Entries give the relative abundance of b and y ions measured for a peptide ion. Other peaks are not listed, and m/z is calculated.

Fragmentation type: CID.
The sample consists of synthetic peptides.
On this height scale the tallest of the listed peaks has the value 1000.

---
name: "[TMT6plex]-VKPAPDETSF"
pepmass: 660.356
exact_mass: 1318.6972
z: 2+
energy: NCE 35
peakList:
  253.118: 20  # y2
  354.166: 20  # y3
  457.334: 790  # b2
  483.209: 20  # y4
  483.777: 40  # b7++
  496.240: 10  # y9++
  534.300: 190  # b8++
  554.386: 20  # b3
  577.816: 410  # b9++
  598.235: 20  # y5
  625.423: 310  # b4
  695.288: 260  # y6
  766.325: 10  # y7
  837.503: 40  # b6
  863.378: 1000  # y8
  966.546: 80  # b7
  1067.593: 50  # b8

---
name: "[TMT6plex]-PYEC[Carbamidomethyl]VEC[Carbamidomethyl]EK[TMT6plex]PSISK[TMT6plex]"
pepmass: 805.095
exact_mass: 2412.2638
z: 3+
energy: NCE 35
peakList:
  376.276: 120  # y1
  463.308: 160  # y2
  490.286: 60  # b2
  559.371: 550  # y6++
  576.392: 50  # y3
  619.329: 250  # b3
  623.892: 50  # y7++
  663.424: 40  # y4
  703.908: 340  # y8++
  760.477: 1000  # y5
  768.429: 410  # y9++
  779.360: 90  # b4
  817.963: 40  # y10++
  827.404: 980  # b9++
  875.931: 20  # b10++
  878.428: 80  # b5
  897.978: 200  # y11++
  919.447: 100  # b11++
  962.500: 220  # y12++
  975.989: 30  # b12++
  1007.471: 200  # b6
  1019.505: 100  # b13++
  1044.031: 110  # y13++
  1117.734: 30  # y6
  1167.501: 40  # b7
  1296.544: 220  # b8
  1406.808: 30  # y8
  1535.850: 40  # y9
  1653.802: 30  # b9
  1794.949: 10  # y11

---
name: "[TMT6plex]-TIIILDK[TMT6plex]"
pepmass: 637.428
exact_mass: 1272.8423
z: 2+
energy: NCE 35
peakList:
  331.218: 280  # b1
  359.239: 20  # y4++
  376.276: 1000  # y1
  415.781: 100  # y5++
  444.302: 410  # b2
  491.303: 260  # y2
  557.386: 630  # b3
  604.387: 450  # y3
  670.470: 400  # b4
  717.471: 580  # y4
  783.554: 230  # b5
  830.555: 500  # y5
  898.581: 860  # b6
  943.639: 290  # y6

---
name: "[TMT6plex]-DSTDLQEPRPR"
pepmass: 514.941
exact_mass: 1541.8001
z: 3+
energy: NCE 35
peakList:
  175.119: 34  # y1
  263.166: 345  # y4++
  272.172: 52  # y2
  345.197: 34  # b1
  391.717: 17  # y6++
  428.273: 52  # y3
  432.229: 69  # b2
  448.259: 1000  # y7++
  525.326: 86  # y4
  533.277: 34  # b3
  556.296: 34  # y9++
  599.812: 103  # y10++
  636.325: 34  # b9++
  648.304: 535  # b4
  654.368: 17  # y5
  684.852: 52  # b10++
  761.388: 34  # b5
  889.446: 34  # b6
  1018.489: 69  # b7

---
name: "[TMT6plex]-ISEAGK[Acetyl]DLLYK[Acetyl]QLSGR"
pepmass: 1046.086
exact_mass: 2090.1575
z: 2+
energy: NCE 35
peakList:
  319.172: 40  # y3
  343.254: 130  # b1
  430.286: 110  # b2
  432.257: 80  # y4
  543.306: 30  # b8++
  559.329: 220  # b3
  560.315: 120  # y5
  630.366: 130  # b4
  687.387: 60  # b5
  702.896: 10  # y11++
  730.421: 190  # y6
  731.407: 60  # y12++
  857.493: 140  # b6
  874.963: 20  # y15++
  893.484: 260  # y7
  959.030: 10  # b15++
  972.520: 1000  # b7
  1006.568: 160  # y8
  1085.604: 180  # b8
  1119.652: 860  # y9
  1198.688: 260  # b9
  1234.679: 210  # y10
  1361.751: 110  # b10
  1404.785: 50  # y11
  1461.806: 210  # y12
  1531.857: 60  # b11
  1532.843: 310  # y13
  1659.916: 60  # b12
  1661.886: 40  # y14
  1748.918: 340  # y15
  1773.000: 40  # b13
  1917.053: 10  # b15

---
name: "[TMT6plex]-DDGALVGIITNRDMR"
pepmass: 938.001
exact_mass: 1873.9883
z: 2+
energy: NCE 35
peakList:
  306.159: 396  # y2
  345.197: 103  # b1
  421.186: 86  # y3
  460.224: 259  # b2
  517.246: 17  # b3
  577.287: 86  # y4
  587.822: 190  # y10++
  588.283: 52  # b4
  644.364: 17  # y11++
  691.330: 34  # y5
  701.367: 86  # b5
  708.393: 948  # y13++
  727.912: 52  # b12++
  765.906: 914  # y14++
  785.425: 86  # b13++
  792.378: 86  # y6
  800.435: 155  # b6
  850.946: 207  # b14++
  857.457: 69  # b7
  905.462: 1000  # y7
  970.541: 86  # b8
  1075.568: 52  # y9
  1083.625: 17  # b9
  1174.636: 34  # y10
  1298.715: 52  # b11
  1415.779: 207  # y13
  1454.816: 52  # b12
  1530.806: 86  # y14
  1569.843: 552  # b13
  1700.884: 69  # b14

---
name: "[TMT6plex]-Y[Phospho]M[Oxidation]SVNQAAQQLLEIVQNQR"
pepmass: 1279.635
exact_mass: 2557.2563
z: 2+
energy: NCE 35
peakList:
  417.220: 110  # y3
  473.200: 140  # b1
  545.279: 470  # y4
  620.235: 60  # b2
  644.347: 670  # y5
  707.267: 20  # b3
  755.920: 10  # y13++
  757.432: 700  # y6
  806.336: 140  # b4
  876.971: 20  # y15++
  886.474: 760  # y7
  920.379: 240  # b5
  926.505: 10  # y16++
  999.558: 650  # y8
  1043.539: 20  # y18++
  1048.437: 320  # b6
  1112.642: 480  # y9
  1119.474: 320  # b7
  1190.511: 1000  # b8
  1240.701: 690  # y10
  1318.570: 240  # b9
  1368.759: 440  # y11
  1439.797: 590  # y12
  1446.629: 210  # b10
  1510.834: 480  # y13
  1559.713: 280  # b11
  1638.892: 220  # y14
  1672.797: 380  # b12
  1752.935: 420  # y15
  1801.839: 360  # b13
  1852.004: 220  # y16
  1914.923: 310  # b14
  1939.036: 140  # y17

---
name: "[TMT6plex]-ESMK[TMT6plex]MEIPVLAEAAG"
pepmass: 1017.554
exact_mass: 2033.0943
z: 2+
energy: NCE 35
peakList:
  359.213: 10  # b1
  654.359: 320  # b7++
  702.885: 120  # b8++
  727.398: 70  # y8
  729.415: 20  # y12++
  752.419: 380  # b9++
  794.936: 50  # y13++
  808.961: 470  # b10++
  840.483: 30  # y9
  844.480: 390  # b11++
  909.001: 890  # b12++
  934.543: 30  # b4
  944.520: 1000  # b13++
  969.525: 30  # y10
  980.038: 810  # b14++
  1065.584: 20  # b5
  1194.626: 90  # b6
  1307.710: 360  # b7
  1457.823: 10  # y12
  1503.832: 40  # b9
  1616.916: 20  # b10
  1675.896: 10  # y14
  1687.953: 10  # b11